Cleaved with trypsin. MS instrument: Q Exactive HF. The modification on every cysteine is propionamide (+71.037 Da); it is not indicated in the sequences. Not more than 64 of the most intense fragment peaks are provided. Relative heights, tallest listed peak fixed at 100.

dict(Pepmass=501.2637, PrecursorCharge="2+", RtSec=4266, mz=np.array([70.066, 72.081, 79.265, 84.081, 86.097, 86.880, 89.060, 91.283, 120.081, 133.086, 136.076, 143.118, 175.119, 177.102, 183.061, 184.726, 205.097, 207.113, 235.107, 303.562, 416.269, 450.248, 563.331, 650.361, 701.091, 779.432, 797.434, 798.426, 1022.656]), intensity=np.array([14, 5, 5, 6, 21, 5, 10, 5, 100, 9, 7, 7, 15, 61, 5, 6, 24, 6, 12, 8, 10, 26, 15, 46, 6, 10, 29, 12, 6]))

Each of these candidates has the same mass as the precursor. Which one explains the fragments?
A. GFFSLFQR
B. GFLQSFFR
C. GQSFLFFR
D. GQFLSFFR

Option A.

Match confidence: 99%
Peak labels:
m/z 175.12: y1
m/z 450.25: y3
m/z 563.33: y4
m/z 650.36: y5
m/z 797.43: y6
m/z 205.10: b2
m/z 779.43: y6-H2O
m/z 177.10: a2
m/z 207.11: internal FS-CO
m/z 235.11: internal FS
m/z 86.10: imm. L/I
m/z 120.08: imm. F